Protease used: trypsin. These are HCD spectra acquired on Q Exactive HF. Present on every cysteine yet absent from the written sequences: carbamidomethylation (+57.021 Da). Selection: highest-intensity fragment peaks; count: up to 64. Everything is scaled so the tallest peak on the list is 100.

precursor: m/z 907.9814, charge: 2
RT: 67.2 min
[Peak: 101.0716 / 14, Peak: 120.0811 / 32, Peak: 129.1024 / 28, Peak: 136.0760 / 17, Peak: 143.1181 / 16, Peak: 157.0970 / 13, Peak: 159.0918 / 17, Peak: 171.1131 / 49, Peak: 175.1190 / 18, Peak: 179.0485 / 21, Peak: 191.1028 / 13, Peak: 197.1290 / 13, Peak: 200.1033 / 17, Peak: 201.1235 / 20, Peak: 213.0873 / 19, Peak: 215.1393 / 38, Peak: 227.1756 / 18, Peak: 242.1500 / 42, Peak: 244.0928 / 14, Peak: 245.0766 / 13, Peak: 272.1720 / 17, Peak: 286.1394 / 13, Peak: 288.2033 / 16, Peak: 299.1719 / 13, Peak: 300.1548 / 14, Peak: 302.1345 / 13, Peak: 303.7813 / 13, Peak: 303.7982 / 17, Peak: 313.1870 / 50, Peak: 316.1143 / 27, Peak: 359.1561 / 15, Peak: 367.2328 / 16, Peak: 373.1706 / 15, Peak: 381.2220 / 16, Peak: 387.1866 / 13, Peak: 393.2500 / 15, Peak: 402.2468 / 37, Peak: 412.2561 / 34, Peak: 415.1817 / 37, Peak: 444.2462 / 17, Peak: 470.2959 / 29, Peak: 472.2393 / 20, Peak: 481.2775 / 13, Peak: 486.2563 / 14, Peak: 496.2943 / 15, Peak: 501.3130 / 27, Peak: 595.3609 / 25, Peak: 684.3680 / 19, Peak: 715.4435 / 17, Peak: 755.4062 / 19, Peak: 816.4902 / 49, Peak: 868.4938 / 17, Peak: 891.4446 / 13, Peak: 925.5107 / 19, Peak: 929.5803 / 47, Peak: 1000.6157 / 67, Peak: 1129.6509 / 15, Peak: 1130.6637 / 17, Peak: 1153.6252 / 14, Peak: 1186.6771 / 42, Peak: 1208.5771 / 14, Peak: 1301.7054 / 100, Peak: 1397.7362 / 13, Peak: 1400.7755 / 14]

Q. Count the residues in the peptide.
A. A total of 17 residues.

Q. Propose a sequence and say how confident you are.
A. VAEDVDGEALTTLVLNR
Reliability: 99%

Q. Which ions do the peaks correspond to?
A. y(1) at 175.1190, y(3) at 402.2468, y(4) at 501.3130, y(6) at 715.4435, y(7) at 816.4902, y(8) at 929.5803, y(9) at 1000.6157, y(10) at 1129.6509, y(11) at 1186.6771, y(12) at 1301.7054, y(13) at 1400.7755, b(2) at 171.1131, b(3) at 300.1548, b(4) at 415.1817, a(2) at 143.1181, a(4) at 387.1866, int(AED) at 316.1143, y(10) M+1 at 1130.6637

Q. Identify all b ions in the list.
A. b2, b3 and b4.

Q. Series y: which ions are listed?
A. y1, y3, y4, y6, y7, y8, y9, y10, y11, y12 and y13.

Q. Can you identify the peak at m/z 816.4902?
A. m/z 816.4902: y(7), the last 7 residues (TTLVLNR), charge 1+.

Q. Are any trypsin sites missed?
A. Zero missed sites.